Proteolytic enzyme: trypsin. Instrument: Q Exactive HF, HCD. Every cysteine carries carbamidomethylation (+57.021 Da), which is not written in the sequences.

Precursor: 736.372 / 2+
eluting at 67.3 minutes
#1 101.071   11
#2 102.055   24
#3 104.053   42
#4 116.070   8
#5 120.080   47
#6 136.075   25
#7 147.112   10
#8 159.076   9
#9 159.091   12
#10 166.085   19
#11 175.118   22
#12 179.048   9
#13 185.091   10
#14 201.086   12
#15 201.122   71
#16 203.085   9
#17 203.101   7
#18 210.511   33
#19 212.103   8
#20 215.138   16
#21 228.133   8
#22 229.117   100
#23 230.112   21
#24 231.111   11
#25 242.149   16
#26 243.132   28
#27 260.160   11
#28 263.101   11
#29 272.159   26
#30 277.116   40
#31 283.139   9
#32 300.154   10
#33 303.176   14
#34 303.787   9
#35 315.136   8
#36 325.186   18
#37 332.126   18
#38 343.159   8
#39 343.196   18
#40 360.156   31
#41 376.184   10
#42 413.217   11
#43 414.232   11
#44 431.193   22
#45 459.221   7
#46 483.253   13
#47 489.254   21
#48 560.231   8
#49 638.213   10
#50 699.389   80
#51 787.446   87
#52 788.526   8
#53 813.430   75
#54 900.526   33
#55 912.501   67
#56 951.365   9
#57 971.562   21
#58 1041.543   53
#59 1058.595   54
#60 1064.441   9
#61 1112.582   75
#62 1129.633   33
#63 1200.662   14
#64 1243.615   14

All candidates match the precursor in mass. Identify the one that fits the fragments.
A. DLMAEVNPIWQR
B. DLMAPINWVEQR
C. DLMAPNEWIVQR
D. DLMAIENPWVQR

Final answer: A, DLMAEVNPIWQR.

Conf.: very strong, 99%
Peak labels:
- y1 +R, 175.12
- y2 +Q, 303.18
- y3 +W, 489.25
- y5 +PI, 699.39
- y6 +N, 813.43
- y7 +V, 912.50
- y8 +E, 1041.54
- y9 +A, 1112.58
- y10 +M, 1243.62
- b2 +DL, 229.12
- b3 +M, 360.16
- b4 +A, 431.19
- b5 +E, 560.23
- a2, 201.12
- int. AE, 201.09
- int. MA, 203.09
- int. NP, 212.10
- int. AEV, 300.15
- int. NPI, 325.19
- int. MAE, 332.13
- int. EVN, 343.16
- imm Q, 101.07
- imm E, 102.06
- imm M, 104.05
- imm W, 159.09